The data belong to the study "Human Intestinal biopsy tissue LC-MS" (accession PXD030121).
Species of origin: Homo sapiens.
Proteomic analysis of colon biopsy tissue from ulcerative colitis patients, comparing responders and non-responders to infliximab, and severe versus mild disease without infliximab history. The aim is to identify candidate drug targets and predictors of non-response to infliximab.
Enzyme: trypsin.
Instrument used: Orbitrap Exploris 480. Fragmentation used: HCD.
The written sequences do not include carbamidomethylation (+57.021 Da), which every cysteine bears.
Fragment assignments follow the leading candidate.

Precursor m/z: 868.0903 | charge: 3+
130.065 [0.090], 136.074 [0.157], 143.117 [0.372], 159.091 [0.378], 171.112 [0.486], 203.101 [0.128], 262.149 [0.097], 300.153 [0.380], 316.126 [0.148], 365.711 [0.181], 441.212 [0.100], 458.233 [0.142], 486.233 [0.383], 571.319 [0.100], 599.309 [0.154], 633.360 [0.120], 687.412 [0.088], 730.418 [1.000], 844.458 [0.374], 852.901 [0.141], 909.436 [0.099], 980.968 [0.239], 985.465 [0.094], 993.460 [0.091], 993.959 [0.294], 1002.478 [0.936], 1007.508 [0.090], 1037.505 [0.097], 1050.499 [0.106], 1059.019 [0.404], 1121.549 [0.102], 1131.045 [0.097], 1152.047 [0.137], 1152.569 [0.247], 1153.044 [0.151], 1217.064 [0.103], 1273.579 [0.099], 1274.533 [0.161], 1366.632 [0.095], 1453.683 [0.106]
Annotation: 262.149 is y2, 633.360 is y5, 730.418 is y6, 365.711 is y6²⁺, 844.458 is y7, 1007.508 is y8, 1121.549 is y9, 1453.683 is y13, 852.901 is y15²⁺, 909.436 is y16²⁺, 1002.478 is y18²⁺, 1059.019 is y19²⁺, 1152.047 is y20²⁺, 171.112 is b2, 300.153 is b3, 486.233 is b4, 599.309 is b5, 985.465 is b18²⁺, 993.460 is y18-H2O²⁺, 993.959 is y18-NH3²⁺, 1050.499 is y19-NH3²⁺, 143.117 is a2, 458.233 is a4, 571.319 is a5, 316.126 is int(EW), 136.074 is Imm-Y, 159.091 is Imm-W
Possible sequences:
1. GLEWIGEINHSGSTNYNPSLK[+43.0058]SR - 0.80
Observed mass: 2601.249 Da